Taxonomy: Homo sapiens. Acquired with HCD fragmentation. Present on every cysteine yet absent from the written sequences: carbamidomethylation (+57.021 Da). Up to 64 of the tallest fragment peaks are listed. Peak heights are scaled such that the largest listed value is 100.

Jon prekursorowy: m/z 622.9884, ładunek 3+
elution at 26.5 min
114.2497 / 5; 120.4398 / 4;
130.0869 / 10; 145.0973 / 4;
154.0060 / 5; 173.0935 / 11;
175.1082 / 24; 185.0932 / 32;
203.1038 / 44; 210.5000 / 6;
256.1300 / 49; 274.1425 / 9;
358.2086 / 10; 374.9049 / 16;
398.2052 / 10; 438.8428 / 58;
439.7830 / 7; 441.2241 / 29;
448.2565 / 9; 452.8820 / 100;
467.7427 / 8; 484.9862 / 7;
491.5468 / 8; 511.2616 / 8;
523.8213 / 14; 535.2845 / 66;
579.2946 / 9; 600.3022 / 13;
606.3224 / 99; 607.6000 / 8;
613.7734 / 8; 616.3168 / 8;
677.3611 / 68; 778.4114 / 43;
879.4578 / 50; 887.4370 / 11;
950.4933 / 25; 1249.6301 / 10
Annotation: y4 = 448.2565 | y5 +S = 535.2845 | y6 +A = 606.3224 | y7 +A = 677.3611 | y8 +T = 778.4114 | y9 +T = 879.4578 | y10 +A = 950.4933 | y13 +PTT = 1249.6301 | b2 +TT = 203.1038 | b3 +A = 274.1425 | y13-H2O^2 = 616.3168 | b2-H2O = 185.0932 | b3-H2O = 256.1300 | b7-H2O = 600.3022 | a2 = 175.1082 | internal TA-CO = 145.0973 | internal TA = 173.0935
Best match: TTATTAAPTTATTAASTTAR
Certainty: 99%
Calculated mass: 1865.9330 Da
Mass error: +5.5 ppm
Intensity explained: 62%
Bond coverage: 10 of 19
Protein: Mucin-like protein 1 (MUCL1, Q96DR8)
Taxon: Homo sapiens
Neutral mass: 1865.943 Da
Order not shown by the fragments: T4-A7, P8-T10, T17-R20